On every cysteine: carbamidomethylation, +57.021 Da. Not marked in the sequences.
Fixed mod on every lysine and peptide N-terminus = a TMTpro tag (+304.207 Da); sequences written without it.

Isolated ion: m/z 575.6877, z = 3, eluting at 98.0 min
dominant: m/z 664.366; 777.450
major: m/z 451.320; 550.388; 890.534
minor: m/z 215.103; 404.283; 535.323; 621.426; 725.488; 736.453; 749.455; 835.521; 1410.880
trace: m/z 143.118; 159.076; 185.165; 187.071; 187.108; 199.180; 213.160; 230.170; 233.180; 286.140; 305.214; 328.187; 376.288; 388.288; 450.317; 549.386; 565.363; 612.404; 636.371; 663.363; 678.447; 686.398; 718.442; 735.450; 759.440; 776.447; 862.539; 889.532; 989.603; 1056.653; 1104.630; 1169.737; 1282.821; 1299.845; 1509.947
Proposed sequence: VMEIIVDAVK (near certain)
PTMs: only the fixed ones
Theoretical neutral mass: 1724.0403 Da
Mass error: +0.5 ppm
Matched intensity: 85%
Backbone bonds with an ion: 9 of 9
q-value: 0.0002
Protein match: ribonucleoside-diphosphate reductase (Rrm2b, D4ADQ1)
Residues: 251-260
Residues the ladder does not order: none
What each peak is: 159.076 (internal-DA-CO); 185.165 (internal-IV-CO); 187.071 (internal-DA); 187.108 (internal-VD-CO); 213.160 (internal-IV); 215.103 (internal-VD); 286.140 (internal-VDA); 305.214 (whole tag); 328.187 (internal-IVD); 376.288 (a1); 404.283 (b1); 451.320 (y1); 535.323 (b2); 550.388 (y2); 621.426 (y3); 636.371 (a3); 664.366 (b3); 718.442 (y4-H2O); 736.453 (y4); 749.455 (a4); 759.440 (b4-H2O); 777.450 (b4); 835.521 (y5); 862.539 (a5); 890.534 (b5); 989.603 (b6); 1104.630 (b7)

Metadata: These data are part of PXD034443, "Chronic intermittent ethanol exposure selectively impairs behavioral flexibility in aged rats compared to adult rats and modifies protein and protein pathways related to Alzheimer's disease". Sample source (organism): Rattus norvegicus. Conditions of this sample: material: hippocampus; time: young adult (8 weeks old at start); tmt mix: ethanol gavage and water gavage rats; fraction: 10. Enzyme used for proteolysis: trypsin. The data come from Q Exactive HF.